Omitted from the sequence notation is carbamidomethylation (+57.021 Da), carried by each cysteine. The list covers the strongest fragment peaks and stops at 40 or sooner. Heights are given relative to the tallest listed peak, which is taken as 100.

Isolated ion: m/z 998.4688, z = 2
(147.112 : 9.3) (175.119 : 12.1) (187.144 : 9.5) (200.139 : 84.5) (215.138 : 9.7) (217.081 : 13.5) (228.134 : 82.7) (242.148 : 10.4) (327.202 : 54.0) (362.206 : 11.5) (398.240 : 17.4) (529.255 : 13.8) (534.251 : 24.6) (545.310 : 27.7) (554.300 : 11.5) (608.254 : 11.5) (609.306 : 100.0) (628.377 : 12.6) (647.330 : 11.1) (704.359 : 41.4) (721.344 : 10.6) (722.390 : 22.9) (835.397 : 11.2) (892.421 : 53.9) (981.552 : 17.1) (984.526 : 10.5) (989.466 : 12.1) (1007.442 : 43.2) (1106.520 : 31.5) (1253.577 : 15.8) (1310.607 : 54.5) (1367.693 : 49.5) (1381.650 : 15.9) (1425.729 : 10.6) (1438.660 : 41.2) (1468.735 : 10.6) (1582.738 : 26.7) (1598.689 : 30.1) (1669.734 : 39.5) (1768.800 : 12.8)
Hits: {"NIVACGAGFVDGMGLGDNTK": "99%"}
PTMs: only the fixed ones
Formula: C83H134N24O29S2
Theoretical neutral mass: 1994.9190 Da
Error: +2.0 ppm
Matched peaks:
147.112 y1
362.206 y3
534.251 y5
647.330 y6
704.359 y7
835.397 y8
892.421 y9
1007.442 y10
1106.520 y11
1253.577 y12
1310.607 y13
1381.650 y14
1438.660 y15
1598.689 y16
1669.734 y17
1768.800 y18
228.134 b2
327.202 b3
398.240 b4
200.139 a2
989.466 precursor-H2O²⁺

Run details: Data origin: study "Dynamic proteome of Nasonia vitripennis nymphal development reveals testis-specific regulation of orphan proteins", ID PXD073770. Biological source: Nasonia vitripennis. The digestion used trypsin. MS used: Q Exactive HF.